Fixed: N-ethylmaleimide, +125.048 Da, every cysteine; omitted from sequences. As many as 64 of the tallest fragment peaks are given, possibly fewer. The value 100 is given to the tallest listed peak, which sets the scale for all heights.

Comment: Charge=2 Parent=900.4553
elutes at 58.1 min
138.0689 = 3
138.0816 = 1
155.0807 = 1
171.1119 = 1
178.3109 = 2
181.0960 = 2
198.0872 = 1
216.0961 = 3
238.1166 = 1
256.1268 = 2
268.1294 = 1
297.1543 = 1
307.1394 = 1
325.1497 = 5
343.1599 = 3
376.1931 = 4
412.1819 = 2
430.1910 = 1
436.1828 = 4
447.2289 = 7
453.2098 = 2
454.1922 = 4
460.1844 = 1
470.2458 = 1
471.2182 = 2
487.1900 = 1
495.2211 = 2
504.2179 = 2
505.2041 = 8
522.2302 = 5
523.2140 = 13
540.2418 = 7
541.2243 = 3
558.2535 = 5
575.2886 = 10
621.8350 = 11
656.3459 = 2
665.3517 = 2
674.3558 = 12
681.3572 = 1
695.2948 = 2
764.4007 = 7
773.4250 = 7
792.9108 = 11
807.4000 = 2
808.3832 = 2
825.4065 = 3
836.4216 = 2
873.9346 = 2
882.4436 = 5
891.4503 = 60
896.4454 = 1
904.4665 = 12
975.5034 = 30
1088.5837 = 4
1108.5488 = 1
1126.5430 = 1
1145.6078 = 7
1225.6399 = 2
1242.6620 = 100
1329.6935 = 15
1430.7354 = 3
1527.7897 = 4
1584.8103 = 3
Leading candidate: QSGPTSPGIAMVVQAGGSR
How sure: near certain
Modified residues: none
Elemental formula: C74H126N24O26S
Theoretical neutral mass: 1798.8996 Da
Precursor error: -2.0 ppm
Backbone bonds with an ion: 15 of 18
Order taken from the database: G16-R19
Fragment ions: 1242.6620: y13 | 891.4503: p-H2O++ | 975.5034: y10 | 1329.6935: y14 | 904.4665: y9 | 674.3558: y7 | 792.9108: y17++ | 621.8350: y13++ | 575.2886: y6 | 1145.6078: y12 | 447.2289: y5 | 773.4250: y8 | 540.2418: b6-H2O | 764.4007: y16++ | 558.2535: b6 | 376.1931: y4 | 1088.5837: y11 | 1527.7897: y16 | 454.1922: b5-NH3 | 1584.8103: y17 | 541.2243: b6-NH3 | 825.4065: b9 | 216.0961: b2 | 343.1599: internal-SGPT | 1430.7354: y15 | 836.4216: y18++ | 808.3832: b9-NH3 | 665.3517: y14++ | 807.4000: b9-H2O | 453.2098: b5-H2O | 656.3459: y7-H2O | 471.2182: b5 | 695.2948: b8-NH3 | 256.1268: internal-GPT | 1126.5430: b12 | 238.1166: internal-GPT-H2O | 155.0807: internal-GP | 1108.5488: b12-H2O | 896.4454: b10 | 171.1119: internal-GI | 470.2458: internal-PGIAM | 198.0872: b2-H2O

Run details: Species in the dataset: Yarrowia lipolytica and Rhodotorula toruloides. Sample details: strain: IFO0880; material: cells; method: label-free data-dependent acquisition, Orbitrap Fusion Lumos. Digestion enzyme: trypsin. The technique used to fragment the peptides was HCD.